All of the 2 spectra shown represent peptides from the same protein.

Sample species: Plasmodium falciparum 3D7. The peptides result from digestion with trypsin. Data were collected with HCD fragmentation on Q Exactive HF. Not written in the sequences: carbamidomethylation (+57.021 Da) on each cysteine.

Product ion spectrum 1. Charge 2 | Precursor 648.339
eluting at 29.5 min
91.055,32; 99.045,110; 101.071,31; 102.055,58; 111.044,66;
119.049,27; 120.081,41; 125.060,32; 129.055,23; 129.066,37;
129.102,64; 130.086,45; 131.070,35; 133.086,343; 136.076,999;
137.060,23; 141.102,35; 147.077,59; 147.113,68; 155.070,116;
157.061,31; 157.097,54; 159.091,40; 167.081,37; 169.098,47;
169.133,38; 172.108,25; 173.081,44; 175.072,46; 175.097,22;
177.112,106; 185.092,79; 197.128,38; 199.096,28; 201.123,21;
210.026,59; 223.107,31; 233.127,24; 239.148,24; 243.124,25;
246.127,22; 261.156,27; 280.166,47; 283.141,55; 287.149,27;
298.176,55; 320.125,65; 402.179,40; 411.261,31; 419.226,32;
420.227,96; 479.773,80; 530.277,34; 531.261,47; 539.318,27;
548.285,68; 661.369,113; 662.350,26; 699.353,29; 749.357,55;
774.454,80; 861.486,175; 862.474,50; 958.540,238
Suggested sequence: SSYPSLLQCLK
Match confidence: 0.99
Matched peaks: 136.076 = imm(Y) | 958.540 = y8 | 861.486 = y7 | 661.369 = y5 | 420.227 = y3 | 774.454 = y6 | 479.773 = y8++ | 185.092 = PS internal | 147.113 = y1 | 548.285 = y4 | 320.125 = b3-H2O | 129.102 = y1-H2O | 147.077 = a2 | 298.176 = PSL internal | 157.097 = PS-CO internal | 531.261 = y4-NH3 | 280.166 = PSL-H2O internal | 175.072 = b2 | 130.086 = y1-NH3 | 402.179 = LQC internal | 167.081 = PS-H2O internal | 530.277 = y4-H2O | 411.261 = PSLL internal | 101.071 = imm(Q) | 157.061 = b2-H2O | 699.353 = PSLLQC internal | 539.318 = PSLLQ internal | 201.123 = SL internal

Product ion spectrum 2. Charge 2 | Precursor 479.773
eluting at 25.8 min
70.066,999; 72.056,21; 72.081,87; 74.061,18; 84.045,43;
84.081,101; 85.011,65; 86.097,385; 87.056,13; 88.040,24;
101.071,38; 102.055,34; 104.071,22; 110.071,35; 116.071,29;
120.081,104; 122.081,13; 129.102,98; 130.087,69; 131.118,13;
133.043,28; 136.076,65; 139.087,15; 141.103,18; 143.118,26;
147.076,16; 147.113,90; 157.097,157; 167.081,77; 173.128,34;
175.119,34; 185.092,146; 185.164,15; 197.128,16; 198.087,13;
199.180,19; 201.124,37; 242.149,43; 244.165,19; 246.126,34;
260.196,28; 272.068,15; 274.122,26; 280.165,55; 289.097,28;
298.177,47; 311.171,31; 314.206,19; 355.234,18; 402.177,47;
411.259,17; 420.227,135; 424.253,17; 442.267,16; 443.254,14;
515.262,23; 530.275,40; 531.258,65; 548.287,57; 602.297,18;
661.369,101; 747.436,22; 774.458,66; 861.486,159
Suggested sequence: PSLLQCLK
Match confidence: 0.99
Matched peaks: 70.066 = imm(P) | 86.097 = imm(L/I) | 861.486 = y7 | 157.097 = a2 | 185.092 = b2 | 420.227 = y3 | 84.081 = imm(K-NH3) | 661.369 = y5 | 129.102 = y1-H2O | 147.113 = y1 | 167.081 = b2-H2O | 130.087 = y1-NH3 | 774.458 = y6 | 531.258 = y4-NH3 | 548.287 = y4 | 280.165 = b3-H2O | 402.177 = LQC internal | 298.177 = b3 | 84.045 = imm(Q-NH3) | 242.149 = LQ internal | 530.275 = y4-H2O | 101.071 = imm(Q) | 201.124 = SL internal | 173.128 = SL-CO internal | 246.126 = CL-CO internal | 260.196 = y2 | 133.043 = imm(C(cam)) | 289.097 = QC internal | 274.122 = CL internal | 515.262 = LLQC internal | 314.206 = SLL internal | 355.234 = LLQ internal | 411.259 = b4 | 442.267 = SLLQ internal

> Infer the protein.
Trypsin (P00761, Sus scrofa).

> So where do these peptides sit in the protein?
SSYPSLLQCLK (137-147), PSLLQCLK (140-147).

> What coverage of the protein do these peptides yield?
11 of 231 residues; coverage 5%.